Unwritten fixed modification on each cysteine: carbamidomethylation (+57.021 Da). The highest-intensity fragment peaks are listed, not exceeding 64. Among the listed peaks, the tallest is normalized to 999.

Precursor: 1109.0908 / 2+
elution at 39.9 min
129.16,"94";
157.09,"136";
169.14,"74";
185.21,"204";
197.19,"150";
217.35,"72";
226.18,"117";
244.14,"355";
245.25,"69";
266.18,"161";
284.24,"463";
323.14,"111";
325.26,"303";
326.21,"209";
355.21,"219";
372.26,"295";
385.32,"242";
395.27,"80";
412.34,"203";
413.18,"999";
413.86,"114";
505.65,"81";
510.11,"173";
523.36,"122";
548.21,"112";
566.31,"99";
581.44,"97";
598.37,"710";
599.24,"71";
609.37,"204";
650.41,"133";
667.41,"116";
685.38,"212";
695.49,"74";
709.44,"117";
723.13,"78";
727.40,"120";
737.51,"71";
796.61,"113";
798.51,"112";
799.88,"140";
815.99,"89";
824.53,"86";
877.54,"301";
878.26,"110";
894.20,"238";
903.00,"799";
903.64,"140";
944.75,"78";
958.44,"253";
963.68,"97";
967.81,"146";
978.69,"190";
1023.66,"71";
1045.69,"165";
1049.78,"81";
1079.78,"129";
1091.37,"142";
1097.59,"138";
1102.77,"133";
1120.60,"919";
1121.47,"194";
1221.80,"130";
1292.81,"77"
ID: SPVEPVQSTATPPKAEPEKPK
Probability correct: 0.99
Mass error: -0.8 ppm
Explained intensity: 59%
Cleavages seen: 16 of 20
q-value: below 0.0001
Observed mass: 2216.167 Da
Ion assignments: 129.16 (y1-18), 157.09 (a2), 185.21 (b2), 226.18 (y2-18), 244.14 (y2), 266.18 (b3-18), 284.24 (b3), 355.21 (y3-17), 372.26 (y3), 395.27 (b4-18), 413.18 (b4), 510.11 (b5), 598.37 (y5), 599.24 (y5 isotope), 609.37 (b6), 709.44 (a7 or y6-18), 727.40 (y6), 737.51 (b7), 798.51 (y7), 824.53 (b8), 903.00 (y17^2+), 967.81 (y18^2+), 1023.66 (y9), 1097.59 (b11), 1120.60 (y10), 1121.47 (y10 isotope), 1221.80 (y11), 1292.81 (y12)

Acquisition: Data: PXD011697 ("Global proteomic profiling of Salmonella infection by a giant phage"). The sample derives from Salmonella phage SPN3US. The sample: material: cells; medium: M9CA medium with glucose. Enzymatic digestion was performed using trypsin. Mass spectrometer used: Orbitrap Fusion Lumos. Fragment m/z values are accurate only to about 0.5.